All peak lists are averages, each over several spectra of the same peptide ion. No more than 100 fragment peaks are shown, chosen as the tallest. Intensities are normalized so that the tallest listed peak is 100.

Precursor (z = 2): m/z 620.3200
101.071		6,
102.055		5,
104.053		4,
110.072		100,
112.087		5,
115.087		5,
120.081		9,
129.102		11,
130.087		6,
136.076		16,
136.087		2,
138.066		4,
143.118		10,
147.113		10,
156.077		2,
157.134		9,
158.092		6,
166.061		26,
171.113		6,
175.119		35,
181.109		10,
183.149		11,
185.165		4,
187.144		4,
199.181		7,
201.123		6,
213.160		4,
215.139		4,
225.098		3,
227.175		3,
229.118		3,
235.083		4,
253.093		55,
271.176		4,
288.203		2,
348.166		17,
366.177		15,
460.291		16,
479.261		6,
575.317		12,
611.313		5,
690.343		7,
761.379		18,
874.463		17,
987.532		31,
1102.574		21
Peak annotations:
| m/z | ion |
|---|---|
| 110.072 | imm(H) |
| 253.093 | b2 |
| 175.119 | y1 |
| 1102.574 | y10 |
| 761.379 | y7 |
| 874.463 | y8 |
| 348.166 | b3-H2O |
| 460.291 | y4 |
| 366.177 | b3 |
| 575.317 | y5 |
| 690.343 | y6 |
| 199.181 | int LL-CO |
| 479.261 | b4 |
| 158.092 | y1-NH3 |
| 201.123 | int DL-CO |
| 611.313 | precursor-H2O(2+) |
| 112.087 | imm(R-NH3) |
| 235.083 | b2-H2O |
| 271.176 | y2-NH3 |
| 229.118 | int DL |
| 225.098 | a2 |
| 227.175 | int LL |
| 288.203 | y2 |
Best hit: HDLLADDTALR, 99%
PTMs: none; Chemical formula: C52H86N16O19; Intensity explained: 65%; Bonds covered: 9 of 10; Source protein: Putative NAD(P)-binding protein YbjT (ybjT, P75822); Order taken from the database: T8-A9

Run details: The biological source of the sample is Escherichia coli. The fragments were produced by HCD.